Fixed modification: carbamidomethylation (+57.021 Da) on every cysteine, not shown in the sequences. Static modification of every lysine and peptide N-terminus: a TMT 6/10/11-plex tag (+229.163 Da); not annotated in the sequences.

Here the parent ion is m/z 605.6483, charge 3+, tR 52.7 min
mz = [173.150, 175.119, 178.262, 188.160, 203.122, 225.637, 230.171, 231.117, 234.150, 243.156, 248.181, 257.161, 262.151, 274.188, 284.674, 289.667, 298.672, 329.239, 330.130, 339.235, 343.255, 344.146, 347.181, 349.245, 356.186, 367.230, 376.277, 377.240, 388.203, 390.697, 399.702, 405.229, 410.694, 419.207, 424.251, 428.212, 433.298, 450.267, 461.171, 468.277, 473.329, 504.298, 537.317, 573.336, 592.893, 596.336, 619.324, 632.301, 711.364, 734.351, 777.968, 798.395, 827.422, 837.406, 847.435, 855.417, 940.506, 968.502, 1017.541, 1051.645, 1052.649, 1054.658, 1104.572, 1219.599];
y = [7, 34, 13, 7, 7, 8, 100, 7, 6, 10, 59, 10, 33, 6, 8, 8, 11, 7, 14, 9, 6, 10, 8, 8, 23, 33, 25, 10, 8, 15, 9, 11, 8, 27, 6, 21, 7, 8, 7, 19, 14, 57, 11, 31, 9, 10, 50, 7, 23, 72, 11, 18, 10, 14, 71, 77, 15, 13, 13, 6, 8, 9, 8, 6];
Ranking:
1. HTQDSGIIDDVMVR [0.99]
Mods: only the fixed ones
Molecular formula: C73[13C]4H128N21[15N]O26S
Share of listed intensity explained: 73%
Bonds covered: 13 of 13
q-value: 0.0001
Order not shown by the fragments: none
Matched peaks: 175.119 = y1; 203.122 = internal VM-CO; 225.637 = b2-H2O++; 230.171 = whole tag; 231.117 = internal VM; 257.161 = y2-NH3; 274.188 = y2; 289.667 = b3-H2O++; 298.672 = b3++; 330.130 = internal DDV; 339.235 = a1; 344.146 = internal IDD; 347.181 = b4-H2O++; 356.186 = b4++; 367.230 = b1; 388.203 = y3-NH3; 390.697 = b5-H2O++; 399.702 = b5++; 405.229 = y3; 419.207 = b6-H2O++; 428.212 = b6++; 450.267 = b2-H2O; 461.171 = internal DDVM; 468.277 = b2; 504.298 = y4; 596.336 = b3; 619.324 = y5; 711.364 = b4; 734.351 = y6; 798.395 = b5; 827.422 = a6; 837.406 = b6-H2O; 847.435 = y7; 855.417 = b6; 940.506 = a7; 968.502 = b7; 1017.541 = y9; 1104.572 = y10; 1219.599 = y11

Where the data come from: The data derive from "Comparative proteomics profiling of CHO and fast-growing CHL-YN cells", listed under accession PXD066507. Species sampled: Cricetulus griseus. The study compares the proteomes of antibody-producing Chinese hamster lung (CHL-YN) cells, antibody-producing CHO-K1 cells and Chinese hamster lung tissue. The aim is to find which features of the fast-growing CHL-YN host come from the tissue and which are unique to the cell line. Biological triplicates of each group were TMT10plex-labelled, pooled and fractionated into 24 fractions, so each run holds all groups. Sample details: tmt channels: CHO-K1-IgG cells, CHL-YN-IgG cells, lung tissue (triplicates); fraction: 24. The proteins underwent trypsin digestion. These are HCD spectra acquired on Orbitrap Fusion Lumos.